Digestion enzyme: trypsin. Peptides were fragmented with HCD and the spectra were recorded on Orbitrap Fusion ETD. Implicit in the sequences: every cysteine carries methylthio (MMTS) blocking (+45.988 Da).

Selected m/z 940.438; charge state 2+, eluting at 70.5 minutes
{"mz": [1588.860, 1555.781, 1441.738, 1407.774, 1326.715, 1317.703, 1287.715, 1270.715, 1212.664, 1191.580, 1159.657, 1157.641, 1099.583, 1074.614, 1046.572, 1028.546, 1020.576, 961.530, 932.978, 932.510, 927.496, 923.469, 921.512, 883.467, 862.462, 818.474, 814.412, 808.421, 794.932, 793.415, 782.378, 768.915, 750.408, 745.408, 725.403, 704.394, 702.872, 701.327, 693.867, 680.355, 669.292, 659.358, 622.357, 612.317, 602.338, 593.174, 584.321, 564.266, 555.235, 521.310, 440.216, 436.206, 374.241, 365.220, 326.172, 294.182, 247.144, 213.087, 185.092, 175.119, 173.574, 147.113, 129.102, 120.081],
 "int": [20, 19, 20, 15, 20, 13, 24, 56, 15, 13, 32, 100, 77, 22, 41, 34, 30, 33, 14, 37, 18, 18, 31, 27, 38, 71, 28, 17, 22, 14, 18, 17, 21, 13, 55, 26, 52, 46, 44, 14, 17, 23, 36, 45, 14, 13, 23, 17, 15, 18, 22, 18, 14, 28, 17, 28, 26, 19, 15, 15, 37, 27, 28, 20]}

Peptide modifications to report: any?
Modifications to report: none.

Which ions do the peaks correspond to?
{"147.113": "y1", "374.241": "y3", "521.310": "y4", "622.357": "y5", "818.474": "y7", "932.510": "y8", "1046.572": "y9", "1159.657": "y10", "1287.715": "y11", "593.174": "b6", "129.102": "y1-H2O", "704.394": "y6-NH3", "1028.546": "y9-H2O", "120.081": "immonium F"}

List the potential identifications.
GDCDGVQINNPVTFQVK
Probability: 99%

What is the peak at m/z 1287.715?
The ion observed at m/z 1287.715 is y11. It represents the last 11 residues (QINNPVTFQVK), charge 1+.

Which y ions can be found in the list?
y1, y3, y4, y5, y7, y8, y9, y10 and y11.

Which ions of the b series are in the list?
b6.

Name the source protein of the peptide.
Integrin beta-2 (Itgb2, P11835), residues 399 to 415.